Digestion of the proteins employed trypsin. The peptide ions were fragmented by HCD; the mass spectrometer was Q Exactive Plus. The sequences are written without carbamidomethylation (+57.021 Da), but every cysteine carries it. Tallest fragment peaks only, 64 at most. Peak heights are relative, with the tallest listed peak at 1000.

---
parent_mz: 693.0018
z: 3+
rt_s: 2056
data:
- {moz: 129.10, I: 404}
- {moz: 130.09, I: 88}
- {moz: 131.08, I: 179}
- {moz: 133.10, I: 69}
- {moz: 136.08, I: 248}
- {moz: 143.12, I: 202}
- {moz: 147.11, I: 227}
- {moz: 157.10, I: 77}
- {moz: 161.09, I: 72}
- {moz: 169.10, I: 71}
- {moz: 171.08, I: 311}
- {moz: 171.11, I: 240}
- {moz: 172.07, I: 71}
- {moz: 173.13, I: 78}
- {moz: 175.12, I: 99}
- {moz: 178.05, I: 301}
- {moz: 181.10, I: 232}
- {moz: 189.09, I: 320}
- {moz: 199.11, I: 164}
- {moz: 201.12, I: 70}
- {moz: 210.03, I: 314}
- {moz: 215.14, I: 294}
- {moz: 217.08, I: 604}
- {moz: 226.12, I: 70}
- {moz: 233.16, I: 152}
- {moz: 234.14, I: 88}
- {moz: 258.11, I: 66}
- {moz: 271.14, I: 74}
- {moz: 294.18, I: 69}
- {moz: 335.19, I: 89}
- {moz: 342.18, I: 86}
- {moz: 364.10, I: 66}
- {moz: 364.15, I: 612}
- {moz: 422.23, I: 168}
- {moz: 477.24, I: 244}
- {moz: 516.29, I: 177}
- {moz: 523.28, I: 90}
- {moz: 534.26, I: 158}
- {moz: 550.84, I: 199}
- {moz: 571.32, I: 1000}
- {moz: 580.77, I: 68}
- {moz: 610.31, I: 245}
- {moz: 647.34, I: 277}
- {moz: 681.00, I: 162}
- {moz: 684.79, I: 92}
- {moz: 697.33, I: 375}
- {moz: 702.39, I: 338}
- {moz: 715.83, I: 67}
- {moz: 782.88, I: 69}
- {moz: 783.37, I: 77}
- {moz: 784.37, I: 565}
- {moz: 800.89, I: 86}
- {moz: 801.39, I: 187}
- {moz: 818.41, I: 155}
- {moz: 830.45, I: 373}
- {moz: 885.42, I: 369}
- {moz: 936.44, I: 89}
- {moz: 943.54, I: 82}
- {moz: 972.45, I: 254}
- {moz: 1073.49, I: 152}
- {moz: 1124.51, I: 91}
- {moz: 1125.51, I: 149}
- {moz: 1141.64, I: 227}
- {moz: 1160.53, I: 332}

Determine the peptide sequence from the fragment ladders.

The precursor at m/z 693.0018, charge 3+, has a neutral mass of 2075.984 Da.

y ladder (C-terminus first), start = water + proton (19.018):
y1 147.11: +128.09 = K
y2 234.14: +87.03 = S
y3 335.19: +101.05 = T
y4 422.23: +87.04 = S
y5 523.28: +101.05 = T
y6 610.31: +87.03 = S
y7 697.33: +87.02 = S
y8 784.37: +87.04 = S
y9 885.42: +101.05 = T
y10 972.45: +87.03 = S
y11 1073.49: +101.04 = T
y12 1160.53: +87.04 = S
From the last y ion to the whole peptide (MH+): 916.46 = a stretch of undetermined residues

b ladder (N-terminus first), start = proton (1.007):
b2 217.08: +216.07 = a gap consistent with D + T, or E + S
b3 364.15: +147.07 = F
b4 477.24: +113.09 = L/I
b5 534.26: +57.02 = G
b6 647.34: +113.08 = L/I
b8 818.41: +171.07 = a gap consistent with G + N

Joining the ladders at b 818.41 and y 1160.53: 99.06 = V

From these steps alone: <gap 216.07>FLGL<gap 171.07>VSTSTSSSTSTSK. Read L as L or I.

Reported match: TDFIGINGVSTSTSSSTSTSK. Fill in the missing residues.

- TD: calculated 216.075, observed 216.07
- NG: calculated 171.064, observed 171.07
Total: 2075.986 Da calculated, 2075.984 Da from the precursor.

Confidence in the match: very high, 99%
Peak annotations: y1 147.11, y2 234.14, y3 335.19, y4 422.23, y5 523.28, y6 610.31, y7 697.33, y8 784.37, y9 885.42, y10 972.45, y11 1073.49, y12 1160.53, y12²⁺ 580.77, y15²⁺ 715.83, y17²⁺ 800.89, b2 217.08, b3 364.15, b4 477.24, b5 534.26, b6 647.34, b8 818.41, y1-H2O 129.10, y1-NH3 130.09, a2 189.09, internal IG-CO 143.12, internal IG 171.11, internal NG 172.07, internal NGV 271.14, internal GING 342.18